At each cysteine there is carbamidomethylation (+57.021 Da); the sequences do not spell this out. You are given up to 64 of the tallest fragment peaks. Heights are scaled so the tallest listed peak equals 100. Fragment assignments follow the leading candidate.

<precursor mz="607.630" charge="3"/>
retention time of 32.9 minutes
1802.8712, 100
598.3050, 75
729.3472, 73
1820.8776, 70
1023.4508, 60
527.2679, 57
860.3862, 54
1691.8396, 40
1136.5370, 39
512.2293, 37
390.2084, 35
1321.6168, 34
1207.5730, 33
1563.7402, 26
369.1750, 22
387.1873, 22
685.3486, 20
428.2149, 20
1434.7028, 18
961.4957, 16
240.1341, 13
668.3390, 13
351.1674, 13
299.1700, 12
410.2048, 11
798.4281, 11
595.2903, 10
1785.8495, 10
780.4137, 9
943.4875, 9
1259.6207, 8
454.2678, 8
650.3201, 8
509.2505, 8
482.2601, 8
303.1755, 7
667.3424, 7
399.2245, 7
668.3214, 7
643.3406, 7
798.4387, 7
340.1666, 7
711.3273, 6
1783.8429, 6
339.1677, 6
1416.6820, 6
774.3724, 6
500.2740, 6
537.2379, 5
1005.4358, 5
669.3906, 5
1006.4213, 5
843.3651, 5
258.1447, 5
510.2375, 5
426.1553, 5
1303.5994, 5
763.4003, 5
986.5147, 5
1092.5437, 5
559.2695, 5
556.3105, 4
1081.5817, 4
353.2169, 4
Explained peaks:
m/z 303.1755: y_3 +GAR
m/z 390.2084: y_4 +S
m/z 527.2679: y_5 +H
m/z 598.3050: y_6 +A
m/z 729.3472: y_7 +M
m/z 860.3862: y_8 +M
m/z 1023.4508: y_9 +Y
m/z 512.2293: y_9++
m/z 1136.5370: y_10 +I
m/z 1207.5730: y_11 +A
m/z 1321.6168: y_12 +N
m/z 1434.7028: y_13 +I
m/z 1563.7402: y_14 +E
m/z 1691.8396: y_15 +K
m/z 258.1447: b_2 +EK
m/z 387.1873: b_3 +E
m/z 500.2740: b_4 +I
m/z 685.3486: b_6 +NA
m/z 798.4387: b_7 +I
m/z 961.4957: b_8 +Y
m/z 1092.5437: b_9 +M
m/z 510.2375: y_5-NH3
m/z 711.3273: y_7-H2O
m/z 843.3651: y_8-NH3
m/z 1005.4358: y_9-H2O
m/z 1006.4213: y_9-NH3
m/z 595.2903: y_11-H2O++
m/z 1303.5994: y_12-H2O
m/z 1416.6820: y_13-H2O
m/z 240.1341: b_2-H2O
m/z 369.1750: b_3-H2O
m/z 482.2601: b_4-H2O
m/z 667.3424: b_6-H2O
m/z 668.3214: b_6-NH3
m/z 943.4875: b_8-H2O
m/z 1820.8776: p
m/z 299.1700: int(INA)
m/z 426.1553: int(YMM)
m/z 428.2149: int(EINA)
Ranking:
1. EKEINAIYMMAHSGAR: 0.99
PTMs: none
Calculated mass: 1819.8709 Da
Source protein: DNA-directed RNA polymerase subunit beta' (rpoC, Q9AAU1)
Location: 712-727
Species: Caulobacter vibrioides
Residues the ladder does not order: G14-R16

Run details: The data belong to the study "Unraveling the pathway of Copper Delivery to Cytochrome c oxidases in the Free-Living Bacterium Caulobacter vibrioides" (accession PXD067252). The biological source of the sample is Caulobacter vibrioides NA1000. Recorded for this sample: strain: NA1000; material: whole cells. The peptides result from digestion with trypsin. Recorded on timsTOF Pro.